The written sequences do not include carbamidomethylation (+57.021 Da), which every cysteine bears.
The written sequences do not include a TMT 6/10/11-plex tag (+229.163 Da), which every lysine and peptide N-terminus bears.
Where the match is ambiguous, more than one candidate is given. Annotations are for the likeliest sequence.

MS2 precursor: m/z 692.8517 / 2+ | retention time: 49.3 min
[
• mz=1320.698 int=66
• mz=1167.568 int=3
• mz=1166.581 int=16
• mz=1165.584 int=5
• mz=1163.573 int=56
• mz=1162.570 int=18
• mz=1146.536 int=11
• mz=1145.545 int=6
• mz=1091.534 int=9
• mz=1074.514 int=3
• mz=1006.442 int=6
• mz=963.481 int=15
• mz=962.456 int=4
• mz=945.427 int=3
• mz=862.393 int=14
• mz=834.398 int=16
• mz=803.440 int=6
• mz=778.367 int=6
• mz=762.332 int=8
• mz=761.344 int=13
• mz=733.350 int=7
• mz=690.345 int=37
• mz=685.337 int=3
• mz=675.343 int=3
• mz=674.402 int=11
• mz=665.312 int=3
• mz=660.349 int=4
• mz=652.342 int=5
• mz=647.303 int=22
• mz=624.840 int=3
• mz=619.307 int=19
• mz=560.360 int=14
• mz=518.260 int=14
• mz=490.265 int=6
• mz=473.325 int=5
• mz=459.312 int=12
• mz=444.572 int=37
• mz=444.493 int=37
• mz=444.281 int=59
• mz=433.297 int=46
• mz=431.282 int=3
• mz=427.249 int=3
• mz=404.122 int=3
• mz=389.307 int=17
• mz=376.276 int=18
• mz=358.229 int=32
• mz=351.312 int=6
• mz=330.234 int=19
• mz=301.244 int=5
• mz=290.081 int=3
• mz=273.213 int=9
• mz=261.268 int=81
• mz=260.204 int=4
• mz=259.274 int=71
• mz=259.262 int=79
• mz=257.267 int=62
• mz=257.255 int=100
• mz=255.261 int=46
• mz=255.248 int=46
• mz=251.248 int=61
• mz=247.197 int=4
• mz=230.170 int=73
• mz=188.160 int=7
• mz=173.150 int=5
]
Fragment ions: 376.28 [y1 +K], 358.23 [b1 +Q], 518.26 [b2 +C], 647.30 [b3 +E], 761.34 [b4 +N], 862.39 [b5 +T], 459.31 [y2-CH4SO], 560.36 [y3-CH4SO], 674.40 [y4-CH4SO], 963.48 [y6-CH4SO], 945.43 [b6-CH4SO], 330.23 [a1], 490.27 [a2], 619.31 [a3], 733.35 [a4], 834.40 [a5], 230.17 [whole tag]
Candidate: QCENTM[Oxidation]K
Confidence: 90%
Also possible: -
PTMs: oxidation on M6; Formula: C50[13C]8H99N13[15N]2O19S2; Calculated monoisotopic mass: 1383.6892 Da; Share of listed intensity explained: 22%; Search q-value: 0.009; Precursor neutral mass: 1383.689 Da

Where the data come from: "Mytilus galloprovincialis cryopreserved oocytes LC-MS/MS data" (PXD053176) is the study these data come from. Taxonomy: Mytilus galloprovincialis. Conditions of this sample: material: oocytes; multiplexed conditions: seawater control, DMSO 1.5 M, ethylene glycol 1.5 M, each cryoprotectant with flash freezing or monitored slow freezing; fraction: 3. Digestion was done with trypsin. These spectra were measured on LTQ Orbitrap Elite.